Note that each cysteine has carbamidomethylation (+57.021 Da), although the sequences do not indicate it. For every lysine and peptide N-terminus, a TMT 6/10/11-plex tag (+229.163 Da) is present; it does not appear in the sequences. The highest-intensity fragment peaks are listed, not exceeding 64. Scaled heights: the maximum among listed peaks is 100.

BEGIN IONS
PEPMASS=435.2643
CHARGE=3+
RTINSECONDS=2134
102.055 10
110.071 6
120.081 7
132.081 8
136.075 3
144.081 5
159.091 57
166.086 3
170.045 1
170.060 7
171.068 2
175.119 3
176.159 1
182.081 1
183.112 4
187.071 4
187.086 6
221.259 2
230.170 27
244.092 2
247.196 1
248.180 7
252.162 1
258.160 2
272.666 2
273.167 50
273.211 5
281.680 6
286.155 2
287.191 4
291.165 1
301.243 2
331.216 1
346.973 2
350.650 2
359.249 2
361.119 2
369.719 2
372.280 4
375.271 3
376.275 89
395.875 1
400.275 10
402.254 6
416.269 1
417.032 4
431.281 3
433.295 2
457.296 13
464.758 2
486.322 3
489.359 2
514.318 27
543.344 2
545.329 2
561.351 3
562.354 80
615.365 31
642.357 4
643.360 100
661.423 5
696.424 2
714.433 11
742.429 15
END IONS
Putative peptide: GLGGEVWK [secure]
PTMs: only the fixed ones; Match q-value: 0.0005; Taxon: Oceanidesulfovibrio marinus; Observed mass: 1302.771 Da; Order not fixed by the main ion series: none
Fragment assignments: [(376.28, "y1"), (562.35, "y2"), (281.68, "y2++"), (661.42, "y3"), (331.22, "y3++"), (287.19, "b1"), (400.28, "b2"), (457.30, "b3"), (514.32, "b4"), (643.36, "b5"), (742.43, "b6"), (359.25, "y1-NH3"), (545.33, "y2-NH3"), (273.17, "y2-NH3++"), (372.28, "a2"), (486.32, "a4"), (615.37, "a5"), (714.43, "a6"), (187.07, "internal-GE"), (244.09, "internal-GGE"), (258.16, "internal-VW-CO"), (286.16, "internal-VW"), (102.06, "imm. E"), (159.09, "imm. W"), (230.17, "whole tag")]

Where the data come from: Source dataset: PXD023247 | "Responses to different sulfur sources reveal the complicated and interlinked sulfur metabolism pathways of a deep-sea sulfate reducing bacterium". Organism of origin: Oceanidesulfovibrio marinus. The sample: run type: fraction series; strain: CS1; material: cells. The proteins had been digested by trypsin. Tandem mass spectra were obtained on Q Exactive Plus by means of HCD fragmentation.